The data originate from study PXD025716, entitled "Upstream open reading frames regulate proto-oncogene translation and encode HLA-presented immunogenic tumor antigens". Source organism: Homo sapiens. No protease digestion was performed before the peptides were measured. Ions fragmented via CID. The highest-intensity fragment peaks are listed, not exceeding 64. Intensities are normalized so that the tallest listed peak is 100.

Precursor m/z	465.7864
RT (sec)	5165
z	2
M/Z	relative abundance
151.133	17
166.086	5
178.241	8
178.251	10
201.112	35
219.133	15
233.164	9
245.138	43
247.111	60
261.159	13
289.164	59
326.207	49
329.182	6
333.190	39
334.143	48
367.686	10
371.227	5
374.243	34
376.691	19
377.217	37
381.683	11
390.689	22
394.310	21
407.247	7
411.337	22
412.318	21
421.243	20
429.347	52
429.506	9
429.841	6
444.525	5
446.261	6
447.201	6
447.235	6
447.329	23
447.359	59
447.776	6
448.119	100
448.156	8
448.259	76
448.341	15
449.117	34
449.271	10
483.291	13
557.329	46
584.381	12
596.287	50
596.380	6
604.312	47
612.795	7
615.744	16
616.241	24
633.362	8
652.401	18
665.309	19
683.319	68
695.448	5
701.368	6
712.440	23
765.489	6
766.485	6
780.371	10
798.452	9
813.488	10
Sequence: FILPIGATV
Confidence in the match: high
Chemical formula: C46H75N9O11; Precursor mass error: -0.4 ppm; Intensity explained: 13%; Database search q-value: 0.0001
Peak annotations: y2 at 219.13 | a2 at 233.16 | b2 at 261.16 | y4-H2O at 329.18 | b3 at 374.24 | y6 at 557.33 | b5 at 584.38 | y7-H2O at 652.40 | b7 at 712.44 | y8-H2O at 765.49 | b8 at 813.49
Probably mixed in: FPGFFSPM/2 at m/z 465.21, with y2 at 247.11 | y3 at 334.14 | b5 at 596.29 | b6 at 683.32 | b7 at 780.37